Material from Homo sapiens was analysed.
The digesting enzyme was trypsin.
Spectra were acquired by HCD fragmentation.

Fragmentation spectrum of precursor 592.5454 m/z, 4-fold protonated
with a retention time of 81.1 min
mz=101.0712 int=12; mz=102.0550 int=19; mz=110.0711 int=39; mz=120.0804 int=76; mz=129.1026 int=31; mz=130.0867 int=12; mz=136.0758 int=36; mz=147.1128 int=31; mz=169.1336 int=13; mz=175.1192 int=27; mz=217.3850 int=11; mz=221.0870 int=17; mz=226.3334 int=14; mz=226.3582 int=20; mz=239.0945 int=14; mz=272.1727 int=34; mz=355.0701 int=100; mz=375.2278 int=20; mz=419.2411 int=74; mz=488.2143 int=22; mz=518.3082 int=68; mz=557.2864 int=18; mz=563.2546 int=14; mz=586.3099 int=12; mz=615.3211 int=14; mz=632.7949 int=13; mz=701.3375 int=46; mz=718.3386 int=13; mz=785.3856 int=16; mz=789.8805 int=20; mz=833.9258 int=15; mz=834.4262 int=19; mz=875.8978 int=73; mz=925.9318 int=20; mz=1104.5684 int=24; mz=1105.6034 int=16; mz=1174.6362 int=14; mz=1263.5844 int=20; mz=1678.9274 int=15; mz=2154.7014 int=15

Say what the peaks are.
* 175.12 = y1 +R
* 272.17 = y2 +P
* 419.24 = y3 +F
* 518.31 = y4 +V
* 1104.57 = y10
* 785.39 = y14++
* 833.93 = y15++ +P
* 557.29 = b4
* 701.34 = b6 +GS
* 1263.58 = b11
* 789.88 = b14++ +PFA
* 875.90 = b16++ +GD
* 488.21 = int PFAGD
* 563.25 = int PVDNH
* 110.07 = imm. H
* 120.08 = imm. F
* 834.43 = y15++ 13C

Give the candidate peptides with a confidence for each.
WRVN(+0.98)GSPVDNHPFAGDVVFPR
Reliability: probable

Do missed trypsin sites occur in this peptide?
Missed cleavage count: 1; located after R2.

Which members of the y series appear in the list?
y1, y2, y3, y4, y10, y14 and y15.

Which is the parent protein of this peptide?
Neural cell adhesion molecule L1-like protein (CHL1, O00533), residues 364 to 384.